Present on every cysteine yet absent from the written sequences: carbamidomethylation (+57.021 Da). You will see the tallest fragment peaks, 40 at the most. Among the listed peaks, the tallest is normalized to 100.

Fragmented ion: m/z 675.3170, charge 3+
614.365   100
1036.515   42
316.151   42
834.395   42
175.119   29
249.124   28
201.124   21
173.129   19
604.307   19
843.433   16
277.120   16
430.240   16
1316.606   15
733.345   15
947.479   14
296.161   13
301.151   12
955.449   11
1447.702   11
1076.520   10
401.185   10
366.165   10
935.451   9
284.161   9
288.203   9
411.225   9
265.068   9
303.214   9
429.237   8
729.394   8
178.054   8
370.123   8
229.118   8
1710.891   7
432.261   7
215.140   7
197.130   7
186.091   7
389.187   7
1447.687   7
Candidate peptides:
- FENSVIT(fo)EEITEGDEKR | 70%
- FENS(fo)VITEEITEGDEKR | 15%
- anything else | 15%
The doubt is over which residue is modified.
Annotation under the best match:
175.12 y1 +R
303.21 y2 +K
432.26 y3 +E
604.31 y5 +GD
733.35 y6 +E
834.40 y7 +T
947.48 y8 +I
1076.52 y9 +E
1447.69 y12 +IT(fo)E
277.12 b2 +FE
1316.61 y11-H2O
249.12 a2
301.15 NSV internal
429.24 SVIT(fo) internal

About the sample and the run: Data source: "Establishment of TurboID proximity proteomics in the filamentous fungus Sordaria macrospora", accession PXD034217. The sample was prepared from Sordaria macrospora. Conditions of this sample: material: mycelium; medium: Sordaria Westergaard's medium with 50 nM biotin and 40 mg/L arginine; time: 4 days growth; treatment: biotin boost 10 µM, 30 min; extract: biotin affinity purification (Strep-Tactin). Peptides were generated by digestion with trypsin. Instrument of acquisition: Q Exactive HF. Peaks come from MaxQuant's processed lists, in which most multiply charged fragments are given as 1+.